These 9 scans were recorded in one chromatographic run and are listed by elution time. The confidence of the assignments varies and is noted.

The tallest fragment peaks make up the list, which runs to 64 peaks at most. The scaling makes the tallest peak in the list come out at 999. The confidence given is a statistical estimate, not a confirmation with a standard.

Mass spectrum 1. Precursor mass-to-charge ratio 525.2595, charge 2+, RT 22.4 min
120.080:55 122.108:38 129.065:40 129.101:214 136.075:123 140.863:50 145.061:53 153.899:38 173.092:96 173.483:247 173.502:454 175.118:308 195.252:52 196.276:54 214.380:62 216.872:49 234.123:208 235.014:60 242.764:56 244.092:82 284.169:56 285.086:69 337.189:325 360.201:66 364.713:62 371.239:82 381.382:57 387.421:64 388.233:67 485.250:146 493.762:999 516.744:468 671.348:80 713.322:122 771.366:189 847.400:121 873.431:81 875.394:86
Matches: no peptide assigned

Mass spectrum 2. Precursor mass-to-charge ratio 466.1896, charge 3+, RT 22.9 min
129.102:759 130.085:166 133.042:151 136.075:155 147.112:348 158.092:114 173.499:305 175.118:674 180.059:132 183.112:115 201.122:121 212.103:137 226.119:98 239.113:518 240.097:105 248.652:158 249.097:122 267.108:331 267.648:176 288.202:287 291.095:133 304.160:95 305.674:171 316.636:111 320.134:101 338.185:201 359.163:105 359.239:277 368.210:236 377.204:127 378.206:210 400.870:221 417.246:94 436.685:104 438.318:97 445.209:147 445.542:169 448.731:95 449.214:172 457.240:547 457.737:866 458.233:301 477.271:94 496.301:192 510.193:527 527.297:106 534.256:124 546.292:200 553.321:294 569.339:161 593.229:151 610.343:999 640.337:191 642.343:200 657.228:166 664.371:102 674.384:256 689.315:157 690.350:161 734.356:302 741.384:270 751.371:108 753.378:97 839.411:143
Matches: no confident match

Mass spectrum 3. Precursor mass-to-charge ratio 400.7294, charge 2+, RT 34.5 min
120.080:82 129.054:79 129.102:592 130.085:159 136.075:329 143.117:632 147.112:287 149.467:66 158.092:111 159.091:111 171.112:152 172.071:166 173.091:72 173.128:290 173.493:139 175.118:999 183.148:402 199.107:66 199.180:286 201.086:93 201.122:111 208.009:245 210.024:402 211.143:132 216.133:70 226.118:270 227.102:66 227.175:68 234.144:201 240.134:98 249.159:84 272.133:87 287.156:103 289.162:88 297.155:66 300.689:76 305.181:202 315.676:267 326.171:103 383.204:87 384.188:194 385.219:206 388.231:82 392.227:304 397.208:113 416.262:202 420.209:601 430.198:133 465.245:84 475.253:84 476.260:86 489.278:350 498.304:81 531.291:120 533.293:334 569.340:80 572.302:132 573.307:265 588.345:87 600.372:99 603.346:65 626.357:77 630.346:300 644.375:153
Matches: none found

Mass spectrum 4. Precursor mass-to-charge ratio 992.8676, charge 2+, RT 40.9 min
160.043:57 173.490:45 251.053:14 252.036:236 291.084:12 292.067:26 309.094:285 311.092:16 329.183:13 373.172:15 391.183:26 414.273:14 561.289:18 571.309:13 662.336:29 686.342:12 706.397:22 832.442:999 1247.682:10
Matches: none found

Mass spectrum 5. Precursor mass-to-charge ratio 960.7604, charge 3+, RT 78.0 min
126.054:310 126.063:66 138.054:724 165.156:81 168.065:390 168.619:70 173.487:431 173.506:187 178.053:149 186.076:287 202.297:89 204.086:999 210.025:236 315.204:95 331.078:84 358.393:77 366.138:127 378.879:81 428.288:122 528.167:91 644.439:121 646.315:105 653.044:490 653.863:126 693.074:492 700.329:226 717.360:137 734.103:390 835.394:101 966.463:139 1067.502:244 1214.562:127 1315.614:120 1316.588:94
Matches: unidentified

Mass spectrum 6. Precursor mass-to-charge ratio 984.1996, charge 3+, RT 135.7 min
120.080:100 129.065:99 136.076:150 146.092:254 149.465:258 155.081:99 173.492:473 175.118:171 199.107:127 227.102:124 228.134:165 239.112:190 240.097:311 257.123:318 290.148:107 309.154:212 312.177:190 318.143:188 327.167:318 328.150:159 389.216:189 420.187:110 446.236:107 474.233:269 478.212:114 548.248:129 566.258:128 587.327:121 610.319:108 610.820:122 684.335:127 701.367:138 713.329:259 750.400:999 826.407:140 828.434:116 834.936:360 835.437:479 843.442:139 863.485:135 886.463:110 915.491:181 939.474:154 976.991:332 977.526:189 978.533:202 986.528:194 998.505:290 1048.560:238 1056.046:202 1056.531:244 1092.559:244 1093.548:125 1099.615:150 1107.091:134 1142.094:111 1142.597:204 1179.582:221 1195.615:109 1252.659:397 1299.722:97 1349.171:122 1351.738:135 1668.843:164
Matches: unidentified
Several fragments fit a peptide of similar m/z: QQPTQFINPETPGYVGFANLPNQVHR (3+), giving y1 (175.118); b2 (257.123); y2 (312.177); y6 (750.400); y7 (863.485); y8 (977.526); y9 (1048.560); y11 (1252.659)

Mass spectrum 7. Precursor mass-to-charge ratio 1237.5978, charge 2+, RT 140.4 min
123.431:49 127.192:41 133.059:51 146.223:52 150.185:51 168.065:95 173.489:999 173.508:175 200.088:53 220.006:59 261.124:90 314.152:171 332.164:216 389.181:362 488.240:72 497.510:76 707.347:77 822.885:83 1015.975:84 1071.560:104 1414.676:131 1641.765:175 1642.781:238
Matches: unassigned

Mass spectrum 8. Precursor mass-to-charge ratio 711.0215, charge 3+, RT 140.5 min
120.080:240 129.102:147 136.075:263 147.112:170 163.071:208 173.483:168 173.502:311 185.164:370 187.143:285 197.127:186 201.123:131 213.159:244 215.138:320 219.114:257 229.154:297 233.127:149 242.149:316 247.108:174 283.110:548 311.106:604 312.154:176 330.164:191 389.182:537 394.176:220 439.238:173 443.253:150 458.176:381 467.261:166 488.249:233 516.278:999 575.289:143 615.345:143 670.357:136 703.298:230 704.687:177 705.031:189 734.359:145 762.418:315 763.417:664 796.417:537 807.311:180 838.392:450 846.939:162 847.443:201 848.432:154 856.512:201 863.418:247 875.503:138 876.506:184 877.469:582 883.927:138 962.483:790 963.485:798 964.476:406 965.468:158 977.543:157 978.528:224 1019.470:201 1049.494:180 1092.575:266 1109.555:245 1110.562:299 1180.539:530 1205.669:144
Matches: unassigned
Several fragments fit a peptide of similar m/z: LTLDTIFVPNTGK (2+), giving y1 (147.112); b2 (215.138); b4 (443.253); y5 (516.278); y6 (615.345); y7 (762.418); y8 (875.503)

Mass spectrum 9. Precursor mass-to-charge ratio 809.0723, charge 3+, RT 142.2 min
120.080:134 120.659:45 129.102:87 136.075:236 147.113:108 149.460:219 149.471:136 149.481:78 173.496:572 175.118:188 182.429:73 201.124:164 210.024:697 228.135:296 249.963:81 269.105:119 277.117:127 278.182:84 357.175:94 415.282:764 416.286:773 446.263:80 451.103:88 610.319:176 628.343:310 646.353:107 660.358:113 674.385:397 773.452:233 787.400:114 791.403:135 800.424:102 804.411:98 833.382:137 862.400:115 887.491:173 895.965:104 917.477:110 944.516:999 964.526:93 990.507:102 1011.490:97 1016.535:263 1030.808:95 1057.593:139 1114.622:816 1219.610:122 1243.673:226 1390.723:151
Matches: unassigned

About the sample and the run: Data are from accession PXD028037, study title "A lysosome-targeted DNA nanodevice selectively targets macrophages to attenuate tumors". This one is from Mus musculus. The study asks why tumor-associated macrophages cross-present antigens poorly, linking this to hyperactive lysosomal cysteine protease activity, and tests a lysosome-targeted DNA nanodevice (E64-DNA) that inhibits these proteases in mouse tumor models. Proteomics compared whole-cell lysates of M1 and M2 bone marrow-derived macrophages and sorted M1-like and M2-like tumor-associated macrophages. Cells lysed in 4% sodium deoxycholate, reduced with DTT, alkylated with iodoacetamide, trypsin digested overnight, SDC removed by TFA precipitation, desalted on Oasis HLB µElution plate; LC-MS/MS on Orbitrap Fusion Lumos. Digested with trypsin. Fragmentation by HCD; spectra measured on Orbitrap Fusion Lumos.